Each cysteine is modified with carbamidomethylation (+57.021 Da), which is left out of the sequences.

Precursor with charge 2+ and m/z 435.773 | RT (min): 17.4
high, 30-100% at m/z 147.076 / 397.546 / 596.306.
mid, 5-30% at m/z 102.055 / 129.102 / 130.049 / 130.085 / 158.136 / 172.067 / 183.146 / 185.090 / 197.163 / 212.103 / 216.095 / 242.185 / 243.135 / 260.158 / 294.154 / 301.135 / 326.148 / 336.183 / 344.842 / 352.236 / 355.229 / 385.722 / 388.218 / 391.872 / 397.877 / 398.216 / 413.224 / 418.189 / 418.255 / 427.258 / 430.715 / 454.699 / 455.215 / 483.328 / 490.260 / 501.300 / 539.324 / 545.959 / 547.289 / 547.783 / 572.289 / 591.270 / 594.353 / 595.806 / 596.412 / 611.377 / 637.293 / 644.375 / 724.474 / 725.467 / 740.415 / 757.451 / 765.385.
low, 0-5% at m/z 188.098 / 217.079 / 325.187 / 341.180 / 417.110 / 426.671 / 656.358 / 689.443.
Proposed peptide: LKQIGALQ
Assignment confidence: high, 99%
Calculated mass: 869.5335 Da
Share of listed intensity explained: 31%
Bond coverage: 6 of 7
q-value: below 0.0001
Taxon: Homo sapiens
Precursor neutral mass: 869.531 Da
Order taken from the database: G5-A6
Annotated peaks: y1 147.076 | y2 260.158 | y4 388.218 | y5 501.300 | y7 757.451 | b2 242.185 | b4 483.328 | b6 611.377 | b7 724.474 | y1-NH3 130.049 | y2-NH3 243.135 | y7-NH3 740.415 | b3-H2O 352.236 | b6-NH3 594.353 | prec-NH3^2 427.258 | internal IGAL 355.229

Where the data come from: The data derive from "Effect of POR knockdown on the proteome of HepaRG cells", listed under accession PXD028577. Origin (species): Homo sapiens. Conditions of this sample: strain: HepaRG; material: differentiated HepaRG cells; genotype: vector control. Proteins were subjected to digestion with trypsin. Source instrument: 6550 iFunnel Q-TOF LC/MS.